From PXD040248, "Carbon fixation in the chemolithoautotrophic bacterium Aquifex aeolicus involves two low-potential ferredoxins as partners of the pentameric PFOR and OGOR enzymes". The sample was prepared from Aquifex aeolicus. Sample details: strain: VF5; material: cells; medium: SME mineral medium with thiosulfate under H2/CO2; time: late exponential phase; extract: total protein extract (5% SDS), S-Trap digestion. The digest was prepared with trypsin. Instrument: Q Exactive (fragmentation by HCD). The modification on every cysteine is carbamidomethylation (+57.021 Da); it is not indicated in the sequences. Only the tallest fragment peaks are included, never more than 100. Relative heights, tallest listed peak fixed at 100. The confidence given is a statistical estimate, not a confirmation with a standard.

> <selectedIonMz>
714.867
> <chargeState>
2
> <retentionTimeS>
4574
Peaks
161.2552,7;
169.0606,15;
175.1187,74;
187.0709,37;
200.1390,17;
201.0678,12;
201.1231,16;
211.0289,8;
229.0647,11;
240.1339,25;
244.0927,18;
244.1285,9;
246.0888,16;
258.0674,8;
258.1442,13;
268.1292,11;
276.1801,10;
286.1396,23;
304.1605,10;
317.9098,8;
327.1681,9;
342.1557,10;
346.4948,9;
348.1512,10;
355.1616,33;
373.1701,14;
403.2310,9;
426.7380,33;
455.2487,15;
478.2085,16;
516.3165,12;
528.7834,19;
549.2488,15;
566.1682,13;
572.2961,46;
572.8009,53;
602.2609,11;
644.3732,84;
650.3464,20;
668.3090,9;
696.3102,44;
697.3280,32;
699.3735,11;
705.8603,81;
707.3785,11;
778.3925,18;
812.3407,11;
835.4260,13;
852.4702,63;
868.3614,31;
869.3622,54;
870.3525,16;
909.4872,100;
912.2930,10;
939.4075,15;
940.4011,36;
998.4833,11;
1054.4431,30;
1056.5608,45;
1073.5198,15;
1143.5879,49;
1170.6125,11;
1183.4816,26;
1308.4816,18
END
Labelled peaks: b_2-H2O at 169.0606, y_1 at 175.1187, b_2 at 187.0709, int GVS at 244.1285, a_3 at 258.1442, b_3-H2O at 268.1292, b_3 at 286.1396, y_2 at 304.1605, int FGH at 342.1557, b_4-H2O at 355.1616, b_4 at 373.1701, y_3 at 403.2310, y_8++ at 426.7380, y_9++ at 455.2487, y_4 at 516.3165, y_10++ at 528.7834, y_11++ at 572.2961, y_11++ M+1 at 572.8009, y_6 at 644.3732, y_13++ at 650.3464, b_7-H2O at 696.3102, precursor-H2O++ at 705.8603, y_8 at 852.4702, y_9 at 909.4872, y_10 at 1056.5608, y_11 at 1143.5879
Ranking:
- EGVSFGHAGAIVER (confidence 0.99)
Modified residues: none
Calculated mass: 1427.7157 Da
Cleavages seen: 11 of 13
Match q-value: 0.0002
Taxon: Aquifex aeolicus
Peptide ends: one end was not made by the enzyme
Residues whose order the peaks leave open: H7-A8, G9-A10